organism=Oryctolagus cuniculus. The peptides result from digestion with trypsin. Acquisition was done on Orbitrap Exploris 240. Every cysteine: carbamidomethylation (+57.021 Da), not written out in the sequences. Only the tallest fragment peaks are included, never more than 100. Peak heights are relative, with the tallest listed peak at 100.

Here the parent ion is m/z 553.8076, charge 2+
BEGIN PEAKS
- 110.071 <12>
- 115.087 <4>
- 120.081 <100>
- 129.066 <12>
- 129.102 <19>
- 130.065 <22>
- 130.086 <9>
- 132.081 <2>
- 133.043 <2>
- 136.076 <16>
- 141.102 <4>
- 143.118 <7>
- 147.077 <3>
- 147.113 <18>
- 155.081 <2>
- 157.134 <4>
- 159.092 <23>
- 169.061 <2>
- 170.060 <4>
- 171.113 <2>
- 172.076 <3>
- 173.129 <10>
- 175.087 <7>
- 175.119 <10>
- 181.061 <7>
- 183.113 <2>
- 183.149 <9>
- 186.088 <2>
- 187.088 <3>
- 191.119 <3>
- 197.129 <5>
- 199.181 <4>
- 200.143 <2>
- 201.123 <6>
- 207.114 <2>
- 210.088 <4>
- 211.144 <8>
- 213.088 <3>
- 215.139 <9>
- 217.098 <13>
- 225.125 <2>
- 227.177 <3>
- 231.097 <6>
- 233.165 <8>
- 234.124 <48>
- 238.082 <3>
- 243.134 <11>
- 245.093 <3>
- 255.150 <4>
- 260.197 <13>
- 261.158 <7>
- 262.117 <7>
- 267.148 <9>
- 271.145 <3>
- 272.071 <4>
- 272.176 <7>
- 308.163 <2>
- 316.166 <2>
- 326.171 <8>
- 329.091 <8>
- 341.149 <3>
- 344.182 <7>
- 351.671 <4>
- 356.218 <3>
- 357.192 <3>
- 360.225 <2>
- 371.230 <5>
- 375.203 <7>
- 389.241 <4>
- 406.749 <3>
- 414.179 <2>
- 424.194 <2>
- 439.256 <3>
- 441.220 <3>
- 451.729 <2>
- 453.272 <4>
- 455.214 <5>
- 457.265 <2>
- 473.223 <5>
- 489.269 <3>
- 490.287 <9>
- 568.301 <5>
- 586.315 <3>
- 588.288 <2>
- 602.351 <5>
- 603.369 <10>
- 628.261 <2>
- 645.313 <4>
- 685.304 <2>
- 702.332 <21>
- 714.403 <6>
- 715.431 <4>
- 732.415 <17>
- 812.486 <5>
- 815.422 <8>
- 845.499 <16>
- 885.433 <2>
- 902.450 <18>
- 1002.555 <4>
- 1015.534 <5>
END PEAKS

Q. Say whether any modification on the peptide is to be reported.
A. Modifications to report: none.

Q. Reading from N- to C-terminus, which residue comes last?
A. Lysine [K].

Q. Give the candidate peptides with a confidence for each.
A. NFLELTELK 99%

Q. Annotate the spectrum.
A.
| m/z | ion |
|---|---|
| 120.081 | immonium F |
| 129.102 | y1-H2O |
| 130.086 | y1-NH3 |
| 147.113 | y1 |
| 234.124 | a2 |
| 245.093 | b2-NH3 |
| 260.197 | y2 |
| 262.117 | b2 |
| 326.171 | int ELT-H2O |
| 344.182 | int ELT |
| 356.218 | int LEL |
| 357.192 | b3-H2O |
| 371.230 | y3-H2O |
| 375.203 | b3 |
| 389.241 | y3 |
| 457.265 | int LELT |
| 473.223 | int ELTE |
| 490.287 | y4 |
| 603.369 | y5 |
| 714.403 | y6-H2O |
| 732.415 | y6 |
| 845.499 | y7 |

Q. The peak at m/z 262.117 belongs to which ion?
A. mz=262.117; ion=b2; description=the first 2 residues (NF), charge 1+

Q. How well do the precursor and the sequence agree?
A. m/z (calc) = 553.8082; error = -1.2 ppm.

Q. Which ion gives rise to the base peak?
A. Assignment for m/z 120.081: immonium F, i.e. the immonium ion of phenylalanine.